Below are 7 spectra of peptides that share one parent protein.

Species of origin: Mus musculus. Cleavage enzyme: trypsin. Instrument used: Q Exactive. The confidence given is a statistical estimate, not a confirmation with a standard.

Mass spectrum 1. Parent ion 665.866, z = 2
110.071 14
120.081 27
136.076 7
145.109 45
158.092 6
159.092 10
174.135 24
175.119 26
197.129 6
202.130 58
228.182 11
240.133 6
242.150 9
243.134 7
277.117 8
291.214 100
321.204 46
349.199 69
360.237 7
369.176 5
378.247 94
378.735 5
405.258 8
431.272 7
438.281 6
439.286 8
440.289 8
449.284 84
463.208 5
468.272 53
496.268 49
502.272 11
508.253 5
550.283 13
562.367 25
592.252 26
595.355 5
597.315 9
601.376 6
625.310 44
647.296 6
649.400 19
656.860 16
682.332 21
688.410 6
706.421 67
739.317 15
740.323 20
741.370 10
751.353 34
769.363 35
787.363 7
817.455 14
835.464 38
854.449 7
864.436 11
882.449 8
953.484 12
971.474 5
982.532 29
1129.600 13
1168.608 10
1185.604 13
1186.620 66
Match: (itraq4)-GFFEGSIASK(itraq4)
Match confidence: 99%
Assigned peaks: 120.081 = imm F, 145.109 = intact tag, 174.135 = a1, 202.130 = b1, 277.117 = internal FE, 291.214 = y1, 321.204 = a2, 349.199 = b2, 360.237 = y2-H2O, 378.247 = y2, 431.272 = y3-H2O, 449.284 = y3, 468.272 = a3, 496.268 = b3, 562.367 = y4, 597.315 = a4, 625.310 = b4, 649.400 = y5, 656.860 = prec-H2O 2+, 682.332 = b5, 688.410 = y6-H2O, 706.421 = y6, 741.370 = a6, 751.353 = b6-H2O, 769.363 = b6, 817.455 = y7-H2O, 835.464 = y7, 854.449 = a7, 864.436 = b7-H2O, 882.449 = b7, 953.484 = b8, 982.532 = y8, 1129.600 = y9

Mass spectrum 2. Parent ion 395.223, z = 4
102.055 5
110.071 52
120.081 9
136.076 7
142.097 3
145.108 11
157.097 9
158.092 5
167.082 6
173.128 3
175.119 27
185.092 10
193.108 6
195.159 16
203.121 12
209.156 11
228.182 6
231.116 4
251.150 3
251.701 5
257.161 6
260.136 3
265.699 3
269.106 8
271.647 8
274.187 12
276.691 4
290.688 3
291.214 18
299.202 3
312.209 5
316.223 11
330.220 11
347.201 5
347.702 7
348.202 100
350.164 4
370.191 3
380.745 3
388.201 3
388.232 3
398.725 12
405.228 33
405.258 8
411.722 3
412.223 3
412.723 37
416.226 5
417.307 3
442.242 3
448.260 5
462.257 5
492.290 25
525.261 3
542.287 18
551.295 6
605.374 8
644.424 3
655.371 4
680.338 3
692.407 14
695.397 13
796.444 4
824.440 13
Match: (itraq4)-K(itraq4)YDEVLHMVR
Match confidence: 99%
Assigned peaks: 102.055 = imm E, 110.071 = imm H, 136.076 = imm Y, 145.108 = intact tag, 158.092 = y1-NH3, 175.119 = y1, 203.121 = internal MV-CO, 209.156 = b1 2+, 231.116 = internal MV, 251.150 = internal LH, 257.161 = y2-NH3, 269.106 = internal HM, 271.647 = y4 2+, 274.187 = y2, 290.688 = b2 2+, 348.202 = b3 2+, 388.201 = y3-NH3, 405.228 = y3, 412.723 = b4 2+, 417.307 = b1, 442.242 = y7 2+, 462.257 = b5 2+, 525.261 = y4-NH3, 542.287 = y4, 655.371 = y5, 695.397 = b3, 796.444 = a4, 824.440 = b4

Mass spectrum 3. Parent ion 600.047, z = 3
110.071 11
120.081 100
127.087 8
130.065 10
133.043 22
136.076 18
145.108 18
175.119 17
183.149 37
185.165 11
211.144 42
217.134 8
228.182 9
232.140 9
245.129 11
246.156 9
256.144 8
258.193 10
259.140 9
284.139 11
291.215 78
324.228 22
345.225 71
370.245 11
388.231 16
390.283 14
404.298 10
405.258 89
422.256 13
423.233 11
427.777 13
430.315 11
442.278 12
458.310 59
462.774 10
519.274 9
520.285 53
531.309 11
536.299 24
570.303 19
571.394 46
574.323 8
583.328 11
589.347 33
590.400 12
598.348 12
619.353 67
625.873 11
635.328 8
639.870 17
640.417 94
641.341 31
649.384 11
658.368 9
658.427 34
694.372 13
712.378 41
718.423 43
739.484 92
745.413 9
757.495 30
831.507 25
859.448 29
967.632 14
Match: (itraq4)-SILLSVPLLVVDNK(itraq4)
Match confidence: 99%
Assigned peaks: 145.108 = intact tag, 183.149 = internal PL-CO, 211.144 = internal PL, 232.140 = b1, 291.215 = y1, 324.228 = internal PLL, 345.225 = b2, 388.231 = y2-NH3, 405.258 = y2, 430.315 = a3, 458.310 = b3, 520.285 = y3, 571.394 = b4, 619.353 = y4, 640.417 = b5-H2O, 658.427 = b5, 718.423 = y5, 739.484 = b6-H2O, 757.495 = b6, 831.507 = y6, 967.632 = b8

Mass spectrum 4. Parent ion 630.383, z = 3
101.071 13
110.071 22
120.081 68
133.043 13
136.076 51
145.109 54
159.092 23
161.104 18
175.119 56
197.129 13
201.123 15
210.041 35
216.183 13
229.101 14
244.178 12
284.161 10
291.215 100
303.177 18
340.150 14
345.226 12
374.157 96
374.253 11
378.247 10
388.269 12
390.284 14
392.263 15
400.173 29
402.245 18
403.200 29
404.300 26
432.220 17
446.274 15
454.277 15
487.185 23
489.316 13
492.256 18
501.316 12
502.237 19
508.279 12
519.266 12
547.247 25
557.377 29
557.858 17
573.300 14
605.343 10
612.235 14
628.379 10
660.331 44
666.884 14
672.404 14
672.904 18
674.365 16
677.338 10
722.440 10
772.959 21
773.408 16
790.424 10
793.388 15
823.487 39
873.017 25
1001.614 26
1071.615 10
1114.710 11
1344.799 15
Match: (itraq4)-VTTVTEIGK(itraq4)DVIGLR
Match confidence: 99%
Assigned peaks: 145.109 = intact tag, 175.119 = y1, 216.183 = a1, 244.178 = b1, 345.226 = b2, 446.274 = b3, 501.316 = y8 2+, 557.377 = y5, 557.858 = y9 2+, 628.379 = b5-H2O, 666.884 = b10 2+, 672.404 = y6, 672.904 = y11 2+, 722.440 = y12 2+, 772.959 = b12 2+, 823.487 = y14 2+, 1001.614 = y8, 1114.710 = y9, 1344.799 = y11

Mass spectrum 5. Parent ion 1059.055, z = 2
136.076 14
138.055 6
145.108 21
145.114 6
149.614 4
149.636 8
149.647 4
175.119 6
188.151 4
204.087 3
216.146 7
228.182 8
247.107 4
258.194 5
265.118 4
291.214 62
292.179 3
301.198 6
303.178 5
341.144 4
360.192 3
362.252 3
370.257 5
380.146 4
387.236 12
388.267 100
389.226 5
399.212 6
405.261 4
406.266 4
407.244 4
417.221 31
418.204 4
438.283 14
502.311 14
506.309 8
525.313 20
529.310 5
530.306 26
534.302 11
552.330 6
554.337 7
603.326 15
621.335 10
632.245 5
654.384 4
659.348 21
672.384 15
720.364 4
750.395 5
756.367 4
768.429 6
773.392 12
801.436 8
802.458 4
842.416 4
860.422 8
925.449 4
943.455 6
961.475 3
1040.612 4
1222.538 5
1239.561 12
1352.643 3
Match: (itraq4)-ASNLENSTYDLYTIPK(itraq4)
Match confidence: 99%
Assigned peaks: 136.076 = imm Y, 145.108 = intact tag, 188.151 = a1, 216.146 = b1, 247.107 = internal TY-H2O, 265.118 = internal TY, 291.214 = y1, 303.178 = b2, 370.257 = y2-H2O, 380.146 = internal TYD, 388.267 = y2, 389.226 = a3, 399.212 = b3-H2O, 417.221 = b3, 502.311 = a4, 530.306 = b4, 659.348 = b5, 756.367 = b6-NH3, 773.392 = b6, 842.416 = b7-H2O, 860.422 = b7, 943.455 = b8-H2O, 961.475 = b8, 1222.538 = b10-NH3, 1239.561 = b10, 1352.643 = b11

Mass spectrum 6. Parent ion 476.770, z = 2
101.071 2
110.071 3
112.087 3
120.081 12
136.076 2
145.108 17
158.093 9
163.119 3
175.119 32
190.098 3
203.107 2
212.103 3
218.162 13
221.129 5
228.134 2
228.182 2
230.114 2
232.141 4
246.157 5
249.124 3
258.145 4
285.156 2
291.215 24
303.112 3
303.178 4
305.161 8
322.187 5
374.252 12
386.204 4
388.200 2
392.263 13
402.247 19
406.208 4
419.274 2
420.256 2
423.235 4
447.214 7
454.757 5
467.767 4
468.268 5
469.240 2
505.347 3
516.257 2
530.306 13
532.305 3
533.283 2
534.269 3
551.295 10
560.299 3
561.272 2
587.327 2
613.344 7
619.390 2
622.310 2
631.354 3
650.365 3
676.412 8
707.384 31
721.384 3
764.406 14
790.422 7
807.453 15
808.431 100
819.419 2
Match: (itraq4)-TGVQTFR
Match confidence: 99%
Assigned peaks: 101.071 = imm Q, 112.087 = imm R-NH3, 120.081 = imm F, 145.108 = intact tag, 158.093 = y1-NH3, 175.119 = y1, 212.103 = internal QT-H2O, 218.162 = a1, 221.129 = internal TF-CO, 228.134 = internal VQ, 230.114 = internal QT, 246.157 = b1, 249.124 = internal TF, 285.156 = internal GVQ, 303.178 = b2, 305.161 = y2-NH3, 322.187 = y2, 374.252 = a3, 386.204 = internal GVQT, 402.247 = b3, 406.208 = y3-NH3, 423.235 = y3, 467.767 = prec-H2O 2+, 468.268 = prec-H2O 2+ 13C, 530.306 = b4, 533.283 = y4-H2O, 534.269 = y4-NH3, 551.295 = y4, 613.344 = b5-H2O, 631.354 = b5, 650.365 = y5, 707.384 = y6

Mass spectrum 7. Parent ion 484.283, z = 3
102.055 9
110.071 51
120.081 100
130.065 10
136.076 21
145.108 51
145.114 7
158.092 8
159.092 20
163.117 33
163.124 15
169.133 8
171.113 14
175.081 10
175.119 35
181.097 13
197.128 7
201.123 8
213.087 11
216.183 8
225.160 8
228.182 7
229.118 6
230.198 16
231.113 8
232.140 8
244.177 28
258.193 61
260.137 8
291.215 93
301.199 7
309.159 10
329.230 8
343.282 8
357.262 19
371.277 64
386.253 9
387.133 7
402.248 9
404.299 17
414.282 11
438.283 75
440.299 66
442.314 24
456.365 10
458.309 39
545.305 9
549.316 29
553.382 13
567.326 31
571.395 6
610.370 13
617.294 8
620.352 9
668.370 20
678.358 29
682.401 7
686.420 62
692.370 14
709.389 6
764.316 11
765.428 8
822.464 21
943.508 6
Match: (itraq4)-VLTIDPTEFK(itraq4)
Match confidence: 99%
Assigned peaks: 102.055 = imm E, 120.081 = imm F, 145.108 = intact tag, 201.123 = internal ID-CO, 213.087 = internal DP, 216.183 = a1, 229.118 = internal ID, 244.177 = b1, 291.215 = y1, 357.262 = b2, 438.283 = y2, 440.299 = b3-H2O, 458.309 = b3, 549.316 = y3-H2O, 553.382 = b4-H2O, 567.326 = y3, 571.395 = b4, 668.370 = y4, 686.420 = b5, 765.428 = y5

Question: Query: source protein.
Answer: Coatomer subunit alpha (Copa, Q8CIE6).

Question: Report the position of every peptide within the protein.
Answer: TGVQTFR (282-288), ASNLENSTYDLYTIPK (383-398), VLTIDPTEFK (589-598), KYDEVLHMVR (607-616), GFFEGSIASK (816-825), SILLSVPLLVVDNK (1031-1044), VTTVTEIGKDVIGLR (1203-1217).

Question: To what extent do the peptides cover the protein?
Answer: Of the 1224 residues in the protein, the peptides cover 82, or 7%.